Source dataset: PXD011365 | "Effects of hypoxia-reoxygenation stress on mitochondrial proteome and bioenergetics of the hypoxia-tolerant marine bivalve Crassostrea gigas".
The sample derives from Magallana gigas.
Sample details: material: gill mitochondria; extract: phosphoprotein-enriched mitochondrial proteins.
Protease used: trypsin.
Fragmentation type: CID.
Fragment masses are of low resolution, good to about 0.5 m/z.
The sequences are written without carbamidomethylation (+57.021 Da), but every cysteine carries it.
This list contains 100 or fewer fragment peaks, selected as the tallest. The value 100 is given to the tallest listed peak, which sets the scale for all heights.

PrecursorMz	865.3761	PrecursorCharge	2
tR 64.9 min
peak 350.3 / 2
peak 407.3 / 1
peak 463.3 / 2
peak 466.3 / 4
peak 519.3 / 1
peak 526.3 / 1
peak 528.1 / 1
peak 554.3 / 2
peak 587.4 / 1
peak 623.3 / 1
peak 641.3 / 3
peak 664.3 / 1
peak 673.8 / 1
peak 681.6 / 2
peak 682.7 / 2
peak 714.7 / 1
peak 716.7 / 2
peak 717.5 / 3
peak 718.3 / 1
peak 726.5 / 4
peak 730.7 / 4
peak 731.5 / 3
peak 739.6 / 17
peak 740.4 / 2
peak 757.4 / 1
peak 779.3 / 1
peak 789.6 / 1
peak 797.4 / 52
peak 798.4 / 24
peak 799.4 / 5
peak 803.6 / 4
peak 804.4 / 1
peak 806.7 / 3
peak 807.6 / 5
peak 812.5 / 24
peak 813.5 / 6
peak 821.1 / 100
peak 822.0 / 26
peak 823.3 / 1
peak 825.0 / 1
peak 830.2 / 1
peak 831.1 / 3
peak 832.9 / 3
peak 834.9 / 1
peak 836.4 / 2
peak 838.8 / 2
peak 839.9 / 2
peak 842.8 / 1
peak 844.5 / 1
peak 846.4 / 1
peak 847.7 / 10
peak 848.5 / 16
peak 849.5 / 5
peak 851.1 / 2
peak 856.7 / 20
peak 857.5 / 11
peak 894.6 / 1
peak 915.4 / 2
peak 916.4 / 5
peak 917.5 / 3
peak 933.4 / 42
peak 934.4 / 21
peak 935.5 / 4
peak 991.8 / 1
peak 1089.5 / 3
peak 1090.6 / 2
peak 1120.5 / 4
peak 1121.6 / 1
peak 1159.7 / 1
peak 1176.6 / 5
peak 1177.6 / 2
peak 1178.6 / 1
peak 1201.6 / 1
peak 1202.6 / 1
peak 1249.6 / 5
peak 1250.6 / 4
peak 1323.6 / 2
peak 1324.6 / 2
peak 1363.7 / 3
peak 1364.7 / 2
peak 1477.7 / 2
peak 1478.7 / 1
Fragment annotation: 350.3 is y(3)-17; 641.3 is b(5); 726.5 is y(12)^2; 739.6 is b(12)^2; 797.4 is b(6); 798.4 is b(6) 13C; 821.1 is b(13)^2; 856.7 is parent-18^2; 915.4 is y(8)-18; 916.4 is y(8)-17; 917.5 is y(8)-17 13C; 933.4 is y(8); 934.4 is y(8) 13C; 1089.5 is y(9); 1090.6 is y(9) 13C; 1120.5 is b(9); 1121.6 is b(9) 13C; 1176.6 is y(10); 1177.6 is y(10) 13C; 1249.6 is b(10); 1250.6 is b(10) 13C; 1323.6 is y(11); 1324.6 is y(11) 13C; 1363.7 is b(11); 1364.7 is b(11) 13C; 1477.7 is b(12); 1478.7 is b(12) 13C
Best match: YDQFSRPPEENNYA
Reliability: 99%
Modifications: none
Formula: C76H104N20O27
Precursor error: -0.2 ppm
Explained intensity: 64%
Bonds covered: 10 of 13